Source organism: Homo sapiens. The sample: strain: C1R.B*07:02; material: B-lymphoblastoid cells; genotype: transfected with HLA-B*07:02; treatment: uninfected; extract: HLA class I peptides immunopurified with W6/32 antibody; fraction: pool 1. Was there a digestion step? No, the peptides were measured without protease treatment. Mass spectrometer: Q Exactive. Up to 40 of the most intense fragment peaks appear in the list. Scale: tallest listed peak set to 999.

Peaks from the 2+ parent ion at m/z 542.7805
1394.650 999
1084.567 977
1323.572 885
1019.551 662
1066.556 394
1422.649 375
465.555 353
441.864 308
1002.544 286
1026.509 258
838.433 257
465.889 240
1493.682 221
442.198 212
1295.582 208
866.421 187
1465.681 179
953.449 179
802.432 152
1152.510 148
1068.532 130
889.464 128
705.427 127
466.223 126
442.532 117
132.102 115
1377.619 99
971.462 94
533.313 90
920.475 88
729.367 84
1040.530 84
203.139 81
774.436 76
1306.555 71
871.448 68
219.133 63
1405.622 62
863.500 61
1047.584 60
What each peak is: 132.10 y1 +L; 219.13 y2 +S; 729.37 b6; 866.42 b7 +H; 953.45 b8 +S; 802.43 b7-CH4SO; 889.46 b8-CH4SO; 838.43 a7
Plausible peptides:
#1 TPVRM(+15.99)QHSL	fairly confident, 90%
Modified residues: oxidation on M5; Elemental formula: C45H77N15O14S; Theoretical neutral mass: 1083.5495 Da; Intensity explained: 13%; Backbone bonds with an ion: 3 of 8; Residues the ladder does not order: T1-Q6